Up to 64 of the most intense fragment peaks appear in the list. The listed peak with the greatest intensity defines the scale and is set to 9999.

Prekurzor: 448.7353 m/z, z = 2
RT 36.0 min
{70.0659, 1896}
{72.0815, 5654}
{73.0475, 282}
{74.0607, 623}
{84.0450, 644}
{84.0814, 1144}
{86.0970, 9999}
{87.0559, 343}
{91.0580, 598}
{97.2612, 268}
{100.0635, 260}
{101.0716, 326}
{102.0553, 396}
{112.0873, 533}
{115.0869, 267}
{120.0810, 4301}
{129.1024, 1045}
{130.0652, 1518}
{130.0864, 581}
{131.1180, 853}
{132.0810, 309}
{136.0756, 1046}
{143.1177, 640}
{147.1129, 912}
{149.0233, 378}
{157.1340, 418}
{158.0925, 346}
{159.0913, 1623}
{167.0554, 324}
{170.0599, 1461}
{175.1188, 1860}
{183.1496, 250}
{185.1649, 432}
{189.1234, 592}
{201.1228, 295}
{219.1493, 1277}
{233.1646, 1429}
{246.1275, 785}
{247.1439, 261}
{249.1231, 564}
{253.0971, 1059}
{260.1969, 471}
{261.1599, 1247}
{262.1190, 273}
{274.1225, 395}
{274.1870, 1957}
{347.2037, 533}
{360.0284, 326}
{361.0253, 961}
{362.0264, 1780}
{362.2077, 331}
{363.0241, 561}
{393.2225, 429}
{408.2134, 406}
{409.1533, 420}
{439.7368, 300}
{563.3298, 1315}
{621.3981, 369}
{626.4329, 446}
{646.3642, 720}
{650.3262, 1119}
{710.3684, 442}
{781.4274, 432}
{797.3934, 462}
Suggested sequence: VFNFDVR (confidence 0.90)
Cleavages seen: 4 of 6 | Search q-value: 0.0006 | Protein match: Fatty acyl-CoA reductase 2 (FAR2, Q96K12) | Measured neutral mass: 895.456 Da | Residues whose order the peaks leave open: N3-D5
Fragment annotation:
{70.0659, 1896} <?>
{72.0815, 5654} <imm(V)>
{73.0475, 282} <?>
{74.0607, 623} <?>
{84.0450, 644} <?>
{84.0814, 1144} <?>
{86.0970, 9999} <?>
{87.0559, 343} <imm(N)>
{91.0580, 598} <?>
{97.2612, 268} <?>
{100.0635, 260} <?>
{101.0716, 326} <?>
{102.0553, 396} <?>
{112.0873, 533} <imm(R-NH3)>
{115.0869, 267} <?>
{120.0810, 4301} <imm(F)>
{129.1024, 1045} <?>
{130.0652, 1518} <?>
{130.0864, 581} <?>
{131.1180, 853} <?>
{132.0810, 309} <?>
{136.0756, 1046} <?>
{143.1177, 640} <?>
{147.1129, 912} <?>
{149.0233, 378} <?>
{157.1340, 418} <?>
{158.0925, 346} <y1-NH3>
{159.0913, 1623} <?>
{167.0554, 324} <?>
{170.0599, 1461} <?>
{175.1188, 1860} <y1>
{183.1496, 250} <?>
{185.1649, 432} <?>
{189.1234, 592} <?>
{201.1228, 295} <?>
{219.1493, 1277} <a2>
{233.1646, 1429} <?>
{246.1275, 785} <?>
{247.1439, 261} <b2>
{249.1231, 564} <?>
{253.0971, 1059} <?>
{260.1969, 471} <?>
{261.1599, 1247} <?>
{262.1190, 273} <?>
{274.1225, 395} <?>
{274.1870, 1957} <y2>
{347.2037, 533} <?>
{360.0284, 326} <?>
{361.0253, 961} <?>
{362.0264, 1780} <?>
{362.2077, 331} <?>
{363.0241, 561} <?>
{393.2225, 429} <?>
{408.2134, 406} <?>
{409.1533, 420} <?>
{439.7368, 300} <?>
{563.3298, 1315} <?>
{621.3981, 369} <?>
{626.4329, 446} <?>
{646.3642, 720} <?>
{650.3262, 1119} <y5>
{710.3684, 442} <?>
{781.4274, 432} <?>
{797.3934, 462} <y6>

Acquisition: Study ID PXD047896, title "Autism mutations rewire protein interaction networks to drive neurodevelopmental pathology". The sample derives from Homo sapiens. Conditions of this sample: method: Orbitrap Fusion Lumos, label-free. Digestion was done with trypsin. Precursors were fragmented using HCD.